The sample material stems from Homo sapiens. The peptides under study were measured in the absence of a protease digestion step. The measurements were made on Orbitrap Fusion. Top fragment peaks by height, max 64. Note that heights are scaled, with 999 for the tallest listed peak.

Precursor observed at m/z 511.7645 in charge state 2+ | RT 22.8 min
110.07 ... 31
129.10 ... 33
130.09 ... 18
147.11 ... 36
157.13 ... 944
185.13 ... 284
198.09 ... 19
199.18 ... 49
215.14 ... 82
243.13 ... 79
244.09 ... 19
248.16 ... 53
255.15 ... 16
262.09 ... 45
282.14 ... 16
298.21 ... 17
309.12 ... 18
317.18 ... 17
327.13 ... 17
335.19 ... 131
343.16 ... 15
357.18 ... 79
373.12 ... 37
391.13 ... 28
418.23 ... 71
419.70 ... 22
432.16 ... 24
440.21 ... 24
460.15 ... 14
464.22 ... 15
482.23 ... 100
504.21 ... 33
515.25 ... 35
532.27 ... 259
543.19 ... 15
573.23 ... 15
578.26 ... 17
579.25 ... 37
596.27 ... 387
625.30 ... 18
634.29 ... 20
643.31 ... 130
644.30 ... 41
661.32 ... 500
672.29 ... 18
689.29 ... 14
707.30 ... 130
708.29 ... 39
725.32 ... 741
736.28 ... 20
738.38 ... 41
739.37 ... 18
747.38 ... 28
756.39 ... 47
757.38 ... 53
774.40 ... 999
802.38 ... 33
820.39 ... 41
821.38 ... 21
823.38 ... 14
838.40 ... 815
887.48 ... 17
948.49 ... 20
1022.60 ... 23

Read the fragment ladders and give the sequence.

Taking the precursor at m/z 511.7645 with its charge of 2+, we get a neutral mass of 1021.514 Da.

y series read C-terminus first; origin at water plus a proton (19.018):
y1 147.11: +128.09 = K
y2 248.16: +101.05 = T
y3 335.19: +87.03 = S
y4 482.23: +147.04 = M(+15.99)
y5 596.27: +114.04 = N
y6 725.32: +129.05 = E
y7 838.40: +113.08 = L/I
Mass difference, last y ion to MH+: 184.12 = perhaps A + L/I (order unknown)

In the b series, reading runs from the N-terminus and begins at a proton (1.007):
b2 185.13: +184.12 = perhaps A + L/I (order unknown)
b3 298.21: +113.08 = L/I

These singly charged ions give only part of the sequence: {184.12}LENM[Oxidation]STK. L stands for leucine or isoleucine, which have the same mass.

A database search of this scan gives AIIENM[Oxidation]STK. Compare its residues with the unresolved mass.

AI accounts for the 184.12 gap (calc. 184.121).
The whole peptide comes to 1021.511 Da, against 1021.514 measured.

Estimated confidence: 0.99
Fragment annotation: y1-H2O 129.10; y1-NH3 130.09; y1 147.11; a2 157.13; b2 185.13; internal IE-CO 215.14; internal IE 243.13; internal EN 244.09; y2 248.16; internal NM[Oxidation] 262.09; b3 298.21; y3-H2O 317.18; y3 335.19; internal IEN 357.18; internal ENM[Oxidation]-H2O 373.12; internal ENM[Oxidation] 391.13; y4-CH4SO 418.23; y7++ 419.70; y4-H2O 464.22; y4 482.23; internal IENM[Oxidation] 504.21; y5-CH4SO 532.27; y5-H2O 578.26; y5-NH3 579.25; y5 596.27; y6-CH4SO 661.32; y6-H2O 707.30; y6-NH3 708.29; y6 725.32; y7-CH4SO 774.40; y7-H2O 820.39; y7 838.40; y8-CH4SO 887.48